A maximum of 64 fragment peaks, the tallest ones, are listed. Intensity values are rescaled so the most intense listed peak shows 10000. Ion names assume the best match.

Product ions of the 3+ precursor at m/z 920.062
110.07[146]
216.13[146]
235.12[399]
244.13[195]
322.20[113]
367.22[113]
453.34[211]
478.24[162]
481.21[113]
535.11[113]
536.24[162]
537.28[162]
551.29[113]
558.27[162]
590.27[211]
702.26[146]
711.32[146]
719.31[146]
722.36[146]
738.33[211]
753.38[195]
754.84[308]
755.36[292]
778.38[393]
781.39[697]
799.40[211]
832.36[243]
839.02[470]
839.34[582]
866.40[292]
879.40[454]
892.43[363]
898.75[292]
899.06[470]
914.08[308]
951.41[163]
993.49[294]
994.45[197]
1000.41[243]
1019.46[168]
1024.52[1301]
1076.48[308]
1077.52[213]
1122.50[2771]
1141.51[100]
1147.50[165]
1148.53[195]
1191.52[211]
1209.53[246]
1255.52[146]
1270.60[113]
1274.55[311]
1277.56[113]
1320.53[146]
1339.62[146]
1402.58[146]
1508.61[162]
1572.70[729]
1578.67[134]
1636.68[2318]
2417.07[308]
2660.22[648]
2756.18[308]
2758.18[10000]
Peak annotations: imm(H) (110.07), a3 (216.13), b3 (244.13), y4-NH3 (536.24), b8-H3PO4 (753.38), y7 (778.38), y21+++ (839.02), y8 (892.43), y9 (993.49), b10-H3PO4 (1024.52), b10 (1122.50), y20++ (1209.53), y11 (1255.52), y12 (1402.58), y14-CH4SO (1572.70), y14 (1636.68), y21-H3PO4 (2417.07), parent (2758.18)
Leading candidate: SGVPFS[Phospho]PVRDPHM[Oxidation]DM[Oxidation]TNGPATNYR, 0.80 or S[Phospho]GVPFSPVRDPHM[Oxidation]DM[Oxidation]TNGPATNYR, 0.05
The peaks do not settle the modification site.

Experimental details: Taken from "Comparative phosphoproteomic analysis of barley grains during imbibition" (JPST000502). Proteolysis: trypsin. Instrument for these spectra: TripleTOF 5600.